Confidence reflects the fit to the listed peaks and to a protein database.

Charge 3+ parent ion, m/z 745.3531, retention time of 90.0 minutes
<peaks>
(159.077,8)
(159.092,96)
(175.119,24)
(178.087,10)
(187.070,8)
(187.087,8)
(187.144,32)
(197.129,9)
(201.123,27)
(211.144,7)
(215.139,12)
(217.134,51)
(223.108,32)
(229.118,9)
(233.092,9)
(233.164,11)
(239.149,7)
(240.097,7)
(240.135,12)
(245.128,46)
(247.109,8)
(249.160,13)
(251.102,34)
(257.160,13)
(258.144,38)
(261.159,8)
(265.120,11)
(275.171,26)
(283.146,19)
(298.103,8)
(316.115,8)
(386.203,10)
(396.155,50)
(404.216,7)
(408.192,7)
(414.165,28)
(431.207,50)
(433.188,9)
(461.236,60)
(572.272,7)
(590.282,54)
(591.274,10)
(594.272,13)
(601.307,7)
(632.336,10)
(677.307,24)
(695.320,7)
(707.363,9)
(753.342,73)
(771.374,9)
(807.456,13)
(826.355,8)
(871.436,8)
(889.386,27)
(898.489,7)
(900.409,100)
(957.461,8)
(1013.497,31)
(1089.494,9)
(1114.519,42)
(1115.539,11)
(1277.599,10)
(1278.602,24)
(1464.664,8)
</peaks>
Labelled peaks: {"y2": 275.171, "y3": 404.216, "y4": 461.236, "y5": 590.282, "y6": 753.342, "y7": 900.409, "y8": 1013.497, "y10": 1277.599, "b2": 251.102, "b3": 414.165, "b6": 771.374, "b7": 957.461, "y2-H2O": 257.160, "y2-NH3": 258.144, "y3-H2O": 386.203, "y5-H2O": 572.272, "b2-H2O": 233.092, "b3-H2O": 396.155, "a2": 223.108, "int. EG-CO": 159.077, "int. EG": 187.070, "int. TL-CO": 187.144, "int. TL-H2O": 197.129, "int. LP": 211.144, "int. TL": 215.139, "int. PF-CO": 217.134, "int. LF-CO": 233.164, "int. PF": 245.128, "int. YT-H2O": 247.109, "int. LF": 261.159, "int. YT": 265.120, "int. EGE-H2O": 298.103, "int. EGE": 316.115, "int. PFW": 431.207, "int. PFWY": 594.272, "int. PFWYT": 695.320, "imm W": 159.092}
Match: YSYLPFWYTLFYEGEQK (99%)
Modified residues: none; Formula: C112H144N20O29; Monoisotopic mass: 2233.0408 Da; Error: -1.5 ppm; Intensity explained: 73%; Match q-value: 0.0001; From protein: Glycosyl hydrolase family 31 C-terminal domain-containing protein (DPMN_094358, A0A9D4L5C8); Location: 12-28; Precursor neutral mass: 2233.037 Da; Order not shown by the fragments: Y1-S2, L4-F6, Y8-T9, Q16-K17

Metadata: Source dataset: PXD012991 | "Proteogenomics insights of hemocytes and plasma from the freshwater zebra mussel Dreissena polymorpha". Taxon: Dreissena polymorpha. The peptides come from proteins digested with trypsin. Analysis was carried out on Q Exactive.